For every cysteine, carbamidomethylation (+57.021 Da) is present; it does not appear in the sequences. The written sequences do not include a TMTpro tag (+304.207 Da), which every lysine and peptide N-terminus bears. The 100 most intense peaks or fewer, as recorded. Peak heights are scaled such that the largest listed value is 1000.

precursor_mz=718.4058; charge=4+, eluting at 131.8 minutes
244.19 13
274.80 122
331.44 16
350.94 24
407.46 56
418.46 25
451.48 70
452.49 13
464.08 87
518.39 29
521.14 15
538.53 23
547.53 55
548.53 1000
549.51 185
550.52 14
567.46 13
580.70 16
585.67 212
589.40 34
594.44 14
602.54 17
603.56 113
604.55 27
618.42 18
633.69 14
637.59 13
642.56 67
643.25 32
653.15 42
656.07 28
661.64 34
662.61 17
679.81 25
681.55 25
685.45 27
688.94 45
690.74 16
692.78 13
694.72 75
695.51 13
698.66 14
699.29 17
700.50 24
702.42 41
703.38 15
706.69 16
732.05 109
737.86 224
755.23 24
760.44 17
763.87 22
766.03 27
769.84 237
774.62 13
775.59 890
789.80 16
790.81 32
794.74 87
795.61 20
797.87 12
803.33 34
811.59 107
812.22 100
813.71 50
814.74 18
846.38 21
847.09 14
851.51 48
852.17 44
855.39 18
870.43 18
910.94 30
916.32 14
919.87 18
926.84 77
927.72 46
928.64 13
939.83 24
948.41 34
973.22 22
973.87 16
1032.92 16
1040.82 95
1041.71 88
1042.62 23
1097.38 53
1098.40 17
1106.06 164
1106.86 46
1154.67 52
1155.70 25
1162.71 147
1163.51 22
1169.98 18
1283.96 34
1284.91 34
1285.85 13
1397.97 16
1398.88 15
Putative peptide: LGQPLLNENPQLSEGWEIPK (99%)
Molecular formula: C118[13C]14H210N28[15N]4O38
Monoisotopic mass: 2869.5835 Da
Error: +3.7 ppm
Intensity explained: 47%
Cleavages seen: 14 of 19
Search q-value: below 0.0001
From protein: Zinc finger CCHC domain-containing protein 8 (ZCCHC8, Q6NZY4)
Position in protein: 183-202
Neutral mass: 2869.594 Da
Peak assignments: 274.80 -> y2++, 418.46 -> b1, 451.48 -> y1, 452.49 -> y1 M+1, 464.08 -> b6++, 548.53 -> y2, 549.51 -> y2 M+1, 585.67 -> b8++, 603.56 -> b3, 604.55 -> b3 M+1, 661.64 -> y3, 662.61 -> y3 M+1, 700.50 -> b4, 755.23 -> b11++, 794.74 -> y11++, 811.59 -> b12++, 813.71 -> b5, 814.74 -> b5 M+1, 851.51 -> y12++, 926.84 -> b6, 927.72 -> b6 M+1, 973.22 -> y14++, 1040.82 -> b7, 1106.06 -> b17++, 1162.71 -> y7, 1163.51 -> y7 M+1, 1283.96 -> b9, 1284.91 -> b9 M+1

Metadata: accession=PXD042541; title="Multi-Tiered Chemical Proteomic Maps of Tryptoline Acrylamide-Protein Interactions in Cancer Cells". The origin of the sample is Homo sapiens. The sample: strain: Ramos; material: cells. The peptides result from digestion with trypsin. Dissociation method: CID. The fragment scans are low resolution (about ±0.5 m/z).